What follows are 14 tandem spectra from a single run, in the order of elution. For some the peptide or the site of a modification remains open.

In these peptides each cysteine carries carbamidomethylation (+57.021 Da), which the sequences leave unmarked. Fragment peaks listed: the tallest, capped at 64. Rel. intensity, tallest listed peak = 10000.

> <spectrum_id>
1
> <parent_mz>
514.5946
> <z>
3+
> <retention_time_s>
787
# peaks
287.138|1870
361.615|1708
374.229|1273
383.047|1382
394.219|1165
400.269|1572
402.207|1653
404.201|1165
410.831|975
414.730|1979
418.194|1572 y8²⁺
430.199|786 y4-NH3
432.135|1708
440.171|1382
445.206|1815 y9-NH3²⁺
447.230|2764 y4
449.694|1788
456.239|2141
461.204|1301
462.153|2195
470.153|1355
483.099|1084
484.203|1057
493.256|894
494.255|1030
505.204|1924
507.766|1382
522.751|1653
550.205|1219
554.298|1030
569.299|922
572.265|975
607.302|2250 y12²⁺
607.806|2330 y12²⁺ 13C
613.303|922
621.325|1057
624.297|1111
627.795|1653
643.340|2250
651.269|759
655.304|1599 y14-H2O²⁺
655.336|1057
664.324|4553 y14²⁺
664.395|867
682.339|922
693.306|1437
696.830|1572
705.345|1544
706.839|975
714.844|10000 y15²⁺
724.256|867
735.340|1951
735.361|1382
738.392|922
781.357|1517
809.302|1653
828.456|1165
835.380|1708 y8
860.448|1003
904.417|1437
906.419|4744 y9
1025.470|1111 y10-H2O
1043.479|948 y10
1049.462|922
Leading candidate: LTGGAVHATDATNASR
Reliability: 0.90
Next best: -
Protein's organism: Caulobacter vibrioides; Observed mass: 1540.762 Da

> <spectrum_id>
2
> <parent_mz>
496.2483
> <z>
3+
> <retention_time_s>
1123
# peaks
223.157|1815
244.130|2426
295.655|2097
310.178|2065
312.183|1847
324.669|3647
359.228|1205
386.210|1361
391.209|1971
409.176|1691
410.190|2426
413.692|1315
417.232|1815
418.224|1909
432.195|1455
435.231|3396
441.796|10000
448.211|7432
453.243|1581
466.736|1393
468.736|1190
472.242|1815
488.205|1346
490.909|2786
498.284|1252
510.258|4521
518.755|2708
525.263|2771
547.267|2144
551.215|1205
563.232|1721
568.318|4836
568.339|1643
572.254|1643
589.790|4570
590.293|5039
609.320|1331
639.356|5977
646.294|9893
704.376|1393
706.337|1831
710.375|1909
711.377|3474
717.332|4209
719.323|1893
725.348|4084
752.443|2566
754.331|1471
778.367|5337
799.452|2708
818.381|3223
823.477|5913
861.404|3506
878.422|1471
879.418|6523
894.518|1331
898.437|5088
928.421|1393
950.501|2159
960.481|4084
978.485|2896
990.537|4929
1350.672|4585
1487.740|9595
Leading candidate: no reliable match
Observed mass: 1485.723 Da
Part of the spectrum fits: HLTTHGMTVAEYK (3+), giving y2 (310.178), b4 (453.243), y4 (510.258), y6 (710.375), b7 (778.367), b8 (879.418), y8 (898.437), b9 (978.485), y12 (1350.672)

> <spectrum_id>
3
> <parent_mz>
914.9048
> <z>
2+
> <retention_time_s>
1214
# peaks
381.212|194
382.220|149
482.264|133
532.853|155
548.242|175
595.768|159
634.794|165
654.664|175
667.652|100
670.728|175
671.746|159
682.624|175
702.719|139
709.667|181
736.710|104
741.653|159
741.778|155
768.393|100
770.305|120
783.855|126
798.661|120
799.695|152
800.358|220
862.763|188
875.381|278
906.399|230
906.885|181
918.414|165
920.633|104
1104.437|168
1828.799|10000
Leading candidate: no reliable match
Observed mass: 1827.795 Da

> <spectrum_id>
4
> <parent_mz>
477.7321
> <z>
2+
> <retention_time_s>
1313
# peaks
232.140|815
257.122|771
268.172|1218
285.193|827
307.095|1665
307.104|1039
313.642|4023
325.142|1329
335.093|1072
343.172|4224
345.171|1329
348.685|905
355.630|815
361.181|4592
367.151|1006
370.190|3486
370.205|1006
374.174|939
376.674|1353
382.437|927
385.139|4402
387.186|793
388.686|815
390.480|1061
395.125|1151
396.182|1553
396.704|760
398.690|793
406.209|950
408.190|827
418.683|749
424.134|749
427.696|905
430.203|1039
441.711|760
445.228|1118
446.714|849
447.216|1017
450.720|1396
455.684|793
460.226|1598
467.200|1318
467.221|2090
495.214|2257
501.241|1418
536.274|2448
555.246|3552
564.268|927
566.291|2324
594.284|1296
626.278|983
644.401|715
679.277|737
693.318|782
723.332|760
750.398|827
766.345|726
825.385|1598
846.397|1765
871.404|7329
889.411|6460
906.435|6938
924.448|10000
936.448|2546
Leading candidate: no reliable match
Observed mass: 953.450 Da

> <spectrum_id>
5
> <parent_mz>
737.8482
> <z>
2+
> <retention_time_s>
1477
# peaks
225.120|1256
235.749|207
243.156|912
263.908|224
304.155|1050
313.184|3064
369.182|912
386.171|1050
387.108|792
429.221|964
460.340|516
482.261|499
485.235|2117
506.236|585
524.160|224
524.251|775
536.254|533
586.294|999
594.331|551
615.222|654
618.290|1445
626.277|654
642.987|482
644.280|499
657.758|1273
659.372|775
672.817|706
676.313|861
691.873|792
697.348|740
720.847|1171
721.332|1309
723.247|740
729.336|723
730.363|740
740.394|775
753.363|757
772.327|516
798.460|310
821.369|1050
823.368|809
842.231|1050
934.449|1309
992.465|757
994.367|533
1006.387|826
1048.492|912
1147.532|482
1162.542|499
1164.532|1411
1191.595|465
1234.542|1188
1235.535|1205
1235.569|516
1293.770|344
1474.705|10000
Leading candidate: unidentified
Observed mass: 1473.682 Da

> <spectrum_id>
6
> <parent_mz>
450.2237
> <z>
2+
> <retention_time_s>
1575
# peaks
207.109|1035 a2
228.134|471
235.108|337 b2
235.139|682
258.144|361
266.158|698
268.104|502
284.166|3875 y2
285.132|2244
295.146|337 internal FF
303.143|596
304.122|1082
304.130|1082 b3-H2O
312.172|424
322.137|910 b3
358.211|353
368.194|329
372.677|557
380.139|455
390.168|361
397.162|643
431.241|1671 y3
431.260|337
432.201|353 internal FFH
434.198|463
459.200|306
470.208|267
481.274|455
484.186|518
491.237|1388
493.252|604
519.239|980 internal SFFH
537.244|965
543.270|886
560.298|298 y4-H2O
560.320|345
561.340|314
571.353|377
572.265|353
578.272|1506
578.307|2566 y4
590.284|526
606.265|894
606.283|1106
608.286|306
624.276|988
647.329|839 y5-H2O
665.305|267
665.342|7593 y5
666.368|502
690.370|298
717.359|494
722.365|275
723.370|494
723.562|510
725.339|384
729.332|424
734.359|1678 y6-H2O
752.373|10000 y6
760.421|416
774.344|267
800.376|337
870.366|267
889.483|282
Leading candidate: FSSFFHK
Reliability: 0.99
Next best: -
Protein's organism: Caulobacter vibrioides; Observed mass: 898.433 Da

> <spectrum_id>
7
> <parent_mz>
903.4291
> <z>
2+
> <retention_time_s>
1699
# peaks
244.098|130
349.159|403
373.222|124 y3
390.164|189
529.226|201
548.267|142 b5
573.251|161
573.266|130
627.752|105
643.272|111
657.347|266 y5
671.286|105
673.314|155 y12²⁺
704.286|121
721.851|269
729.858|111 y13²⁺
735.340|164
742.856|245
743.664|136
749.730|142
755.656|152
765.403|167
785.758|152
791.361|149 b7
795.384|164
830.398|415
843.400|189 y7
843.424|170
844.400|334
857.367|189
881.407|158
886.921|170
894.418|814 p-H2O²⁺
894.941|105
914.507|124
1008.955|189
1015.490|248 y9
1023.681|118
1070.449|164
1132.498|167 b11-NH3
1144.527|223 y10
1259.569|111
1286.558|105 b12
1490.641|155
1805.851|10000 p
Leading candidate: FAELSNETAGEHFTPR
Reliability: 0.90
Next best: -
Protein's organism: Caulobacter vibrioides; Observed mass: 1804.844 Da

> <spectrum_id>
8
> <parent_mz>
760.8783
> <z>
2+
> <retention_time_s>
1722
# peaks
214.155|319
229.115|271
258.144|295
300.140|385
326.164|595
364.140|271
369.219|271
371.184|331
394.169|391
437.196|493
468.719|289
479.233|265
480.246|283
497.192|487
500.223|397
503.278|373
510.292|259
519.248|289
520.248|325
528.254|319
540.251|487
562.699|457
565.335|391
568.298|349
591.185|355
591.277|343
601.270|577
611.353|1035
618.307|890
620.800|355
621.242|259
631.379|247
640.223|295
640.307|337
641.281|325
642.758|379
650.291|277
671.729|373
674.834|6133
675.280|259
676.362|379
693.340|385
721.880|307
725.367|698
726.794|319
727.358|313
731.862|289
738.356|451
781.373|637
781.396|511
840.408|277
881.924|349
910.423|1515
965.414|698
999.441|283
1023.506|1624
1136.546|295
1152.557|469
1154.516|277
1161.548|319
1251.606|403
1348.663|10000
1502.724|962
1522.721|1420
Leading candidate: unidentified
Observed mass: 1519.742 Da

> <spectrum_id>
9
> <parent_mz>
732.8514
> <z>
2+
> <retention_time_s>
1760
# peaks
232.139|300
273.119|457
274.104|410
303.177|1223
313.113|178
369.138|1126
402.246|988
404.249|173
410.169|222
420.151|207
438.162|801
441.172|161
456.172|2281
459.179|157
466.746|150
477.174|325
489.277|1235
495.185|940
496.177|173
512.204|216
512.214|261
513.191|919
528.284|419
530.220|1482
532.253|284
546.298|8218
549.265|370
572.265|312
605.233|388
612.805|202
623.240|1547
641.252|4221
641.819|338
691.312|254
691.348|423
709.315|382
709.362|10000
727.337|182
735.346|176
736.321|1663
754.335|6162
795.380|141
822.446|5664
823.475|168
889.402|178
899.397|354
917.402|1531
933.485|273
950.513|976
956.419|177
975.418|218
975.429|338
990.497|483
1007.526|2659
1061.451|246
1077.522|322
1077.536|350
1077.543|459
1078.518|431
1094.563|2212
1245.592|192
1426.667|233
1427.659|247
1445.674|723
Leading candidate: no peptide assigned
Observed mass: 1463.688 Da

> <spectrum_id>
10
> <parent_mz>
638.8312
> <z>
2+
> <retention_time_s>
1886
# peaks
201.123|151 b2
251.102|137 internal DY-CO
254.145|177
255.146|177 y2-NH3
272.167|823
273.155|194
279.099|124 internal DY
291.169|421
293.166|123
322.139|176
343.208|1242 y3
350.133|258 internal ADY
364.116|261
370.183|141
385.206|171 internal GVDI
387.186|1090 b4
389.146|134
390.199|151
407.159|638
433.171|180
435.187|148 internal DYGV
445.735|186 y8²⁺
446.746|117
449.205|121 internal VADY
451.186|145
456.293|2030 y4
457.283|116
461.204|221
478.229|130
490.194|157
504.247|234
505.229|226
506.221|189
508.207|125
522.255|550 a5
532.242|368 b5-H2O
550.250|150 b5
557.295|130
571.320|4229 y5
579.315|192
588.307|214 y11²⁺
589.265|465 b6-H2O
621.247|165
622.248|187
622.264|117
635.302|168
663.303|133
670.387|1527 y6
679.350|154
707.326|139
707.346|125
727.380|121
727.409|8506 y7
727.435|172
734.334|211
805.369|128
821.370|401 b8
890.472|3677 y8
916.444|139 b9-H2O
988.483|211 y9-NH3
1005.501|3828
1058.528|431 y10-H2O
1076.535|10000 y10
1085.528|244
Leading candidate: TVADYGVDIAPR
Reliability: 0.99
Next best: -
Protein's organism: Caulobacter vibrioides; Observed mass: 1275.648 Da

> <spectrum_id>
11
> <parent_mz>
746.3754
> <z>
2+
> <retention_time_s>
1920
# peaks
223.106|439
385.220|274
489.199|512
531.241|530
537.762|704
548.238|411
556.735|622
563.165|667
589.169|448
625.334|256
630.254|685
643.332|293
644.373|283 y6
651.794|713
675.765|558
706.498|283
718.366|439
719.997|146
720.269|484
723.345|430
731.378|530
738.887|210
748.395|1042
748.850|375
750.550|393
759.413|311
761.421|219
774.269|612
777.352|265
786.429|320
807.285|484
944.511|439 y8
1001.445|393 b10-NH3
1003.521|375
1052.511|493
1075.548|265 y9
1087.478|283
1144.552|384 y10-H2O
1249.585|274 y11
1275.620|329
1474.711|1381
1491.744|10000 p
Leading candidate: GKGSSMWNAVEAVR
Reliability: 0.90
Next best: -
Protein's organism: Caulobacter vibrioides; Observed mass: 1490.736 Da

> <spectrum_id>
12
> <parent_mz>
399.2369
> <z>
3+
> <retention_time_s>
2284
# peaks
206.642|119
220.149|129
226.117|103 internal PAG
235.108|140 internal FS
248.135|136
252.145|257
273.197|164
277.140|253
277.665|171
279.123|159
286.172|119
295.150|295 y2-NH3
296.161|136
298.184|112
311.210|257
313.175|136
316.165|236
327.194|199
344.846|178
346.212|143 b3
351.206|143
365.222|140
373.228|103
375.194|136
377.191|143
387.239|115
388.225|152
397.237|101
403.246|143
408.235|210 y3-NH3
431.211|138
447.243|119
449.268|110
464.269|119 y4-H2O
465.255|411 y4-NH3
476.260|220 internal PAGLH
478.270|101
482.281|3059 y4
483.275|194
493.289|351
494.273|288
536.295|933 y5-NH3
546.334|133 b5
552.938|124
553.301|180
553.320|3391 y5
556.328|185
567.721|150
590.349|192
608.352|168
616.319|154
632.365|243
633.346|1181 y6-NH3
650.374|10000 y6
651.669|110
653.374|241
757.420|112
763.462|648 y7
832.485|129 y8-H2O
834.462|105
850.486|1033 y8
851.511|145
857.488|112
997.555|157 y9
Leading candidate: VVFSLPAGLHR
Reliability: 0.99
Next best: -
Protein's organism: Caulobacter vibrioides; Observed mass: 1194.689 Da

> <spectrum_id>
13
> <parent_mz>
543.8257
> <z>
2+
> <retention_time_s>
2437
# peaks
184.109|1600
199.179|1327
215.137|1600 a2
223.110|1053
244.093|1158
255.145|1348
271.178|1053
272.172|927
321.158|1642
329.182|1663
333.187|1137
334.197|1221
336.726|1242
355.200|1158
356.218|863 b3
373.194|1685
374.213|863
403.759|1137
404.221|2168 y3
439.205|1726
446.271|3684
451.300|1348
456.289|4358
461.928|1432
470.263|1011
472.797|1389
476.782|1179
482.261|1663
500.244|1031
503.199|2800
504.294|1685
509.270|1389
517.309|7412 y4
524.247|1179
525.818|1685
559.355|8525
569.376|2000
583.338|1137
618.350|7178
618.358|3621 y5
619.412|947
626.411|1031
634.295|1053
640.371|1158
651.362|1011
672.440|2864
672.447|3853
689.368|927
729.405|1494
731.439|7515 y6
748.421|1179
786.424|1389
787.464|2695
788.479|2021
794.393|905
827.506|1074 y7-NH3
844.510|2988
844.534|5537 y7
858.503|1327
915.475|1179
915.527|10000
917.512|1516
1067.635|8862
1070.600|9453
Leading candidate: ELLLTLTQR
Reliability: 0.80
Next best: GLGADLLIGTR via the M+1 peak 0.10
More than one peptide fits the precursor and some of the fragments.
Observed mass: 1085.637 Da

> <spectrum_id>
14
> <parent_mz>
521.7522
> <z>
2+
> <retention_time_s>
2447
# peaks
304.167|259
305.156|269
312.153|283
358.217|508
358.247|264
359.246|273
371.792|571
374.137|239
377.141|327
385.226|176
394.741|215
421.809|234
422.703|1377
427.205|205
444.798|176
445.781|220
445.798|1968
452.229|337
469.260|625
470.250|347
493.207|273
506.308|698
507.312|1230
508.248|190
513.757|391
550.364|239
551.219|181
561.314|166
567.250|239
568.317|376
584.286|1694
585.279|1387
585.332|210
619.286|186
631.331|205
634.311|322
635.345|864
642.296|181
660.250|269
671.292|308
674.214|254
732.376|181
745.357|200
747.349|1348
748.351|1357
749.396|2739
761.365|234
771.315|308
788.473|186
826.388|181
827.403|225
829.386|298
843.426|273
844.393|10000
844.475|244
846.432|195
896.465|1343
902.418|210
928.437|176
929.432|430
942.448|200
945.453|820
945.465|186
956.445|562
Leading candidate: no peptide assigned
Observed mass: 1041.490 Da

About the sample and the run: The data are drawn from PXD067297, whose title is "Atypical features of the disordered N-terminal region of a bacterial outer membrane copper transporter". The sample material stems from Caulobacter vibrioides NA1000. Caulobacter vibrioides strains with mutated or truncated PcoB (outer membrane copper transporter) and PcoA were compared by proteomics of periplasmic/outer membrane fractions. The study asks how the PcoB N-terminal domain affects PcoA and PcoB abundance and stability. Sample conditions: strain: NA1000; medium: PYE. Proteolysis was carried out with trypsin. Tandem mass spectra were obtained on timsTOF Pro.